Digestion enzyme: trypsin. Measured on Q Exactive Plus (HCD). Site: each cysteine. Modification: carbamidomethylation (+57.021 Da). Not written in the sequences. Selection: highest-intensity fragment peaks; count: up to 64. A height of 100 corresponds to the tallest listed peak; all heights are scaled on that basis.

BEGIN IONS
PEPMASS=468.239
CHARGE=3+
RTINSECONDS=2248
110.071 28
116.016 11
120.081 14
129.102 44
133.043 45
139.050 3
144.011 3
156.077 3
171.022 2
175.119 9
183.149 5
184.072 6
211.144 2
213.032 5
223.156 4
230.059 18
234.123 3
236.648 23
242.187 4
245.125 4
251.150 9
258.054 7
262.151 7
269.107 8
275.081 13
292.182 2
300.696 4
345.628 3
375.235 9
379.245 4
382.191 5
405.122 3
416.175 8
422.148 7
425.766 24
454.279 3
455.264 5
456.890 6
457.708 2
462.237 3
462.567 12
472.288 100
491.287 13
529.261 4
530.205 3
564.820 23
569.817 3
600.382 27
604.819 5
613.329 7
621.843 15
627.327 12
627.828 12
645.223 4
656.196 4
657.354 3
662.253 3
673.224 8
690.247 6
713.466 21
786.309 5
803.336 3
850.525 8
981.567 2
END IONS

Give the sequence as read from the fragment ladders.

With a charge of 3+, the precursor at m/z 468.239 amounts to 1401.695 Da as a neutral molecule.

y ions: C-terminus first, starting mass water plus a proton (19.018):
y1 175.119: +156.101 = R
y2 262.151: +87.032 = S
y3 375.235: +113.084 = L/I
y4 472.288: +97.053 = P
y5 600.382: +128.094 = K
y6 713.466: +113.084 = L/I
y7 850.525: +137.059 = H
y8 981.567: +131.042 = M
End of the y ladder to MH+: 421.14 = a gap that this step does not resolve

The b ladder begins at 1.007 (a proton) and is read from the N-terminus:
b2 275.081: +274.074 = a gap that may be C(+57.02) + N (this step gives no order)
b3 422.148: +147.067 = F
b5 690.247: +268.099 = a gap that may be H + M (this step gives no order)
b6 803.336: +113.089 = L/I

What the steps support is {274.074}FMHLKPLSR; they leave the rest open. L = Leu or Ile.

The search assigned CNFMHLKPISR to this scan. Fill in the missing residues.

C[Carbamidomethyl]N accounts for the 274.074 gap (calc. 274.074).
Calculated mass 1401.701 Da; observed 1401.695 Da.

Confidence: 99%
Labelled peaks:
- Imm-H, 110.071
- Imm-F, 120.081
- a_1, 133.043
- y_1, 175.119
- int(PI-CO), 183.149
- int(PI), 211.144
- int(HL-CO), 223.156
- y_4^2+, 236.648
- int(LK), 242.187
- y_2-NH3, 245.125
- int(HL), 251.150
- b_2-NH3, 258.054
- y_2, 262.151
- int(MH), 269.107
- b_2, 275.081
- y_5-NH3^2+, 292.182
- y_5^2+, 300.696
- b_5^2+, 345.628
- y_3, 375.235
- int(HLK), 379.245
- int(MHL), 382.191
- b_3-NH3, 405.122
- int(FMH), 416.175
- b_3, 422.148
- y_7^2+, 425.766
- y_4-H2O, 454.279
- y_4-NH3, 455.264
- b_7-NH3^2+, 457.708
- parent-H2O^3+, 462.237
- parent-NH3^3+, 462.567
- y_4, 472.288
- y_8^2+, 491.287
- int(FMHL), 529.261
- y_9^2+, 564.820
- y_5, 600.382
- y_10-NH3^2+, 613.329
- y_10^2+, 621.843
- a_5, 662.253
- b_5-NH3, 673.224
- b_5, 690.247
- y_6, 713.466
- b_6-NH3, 786.309
- b_6, 803.336
- y_7, 850.525
- y_8, 981.567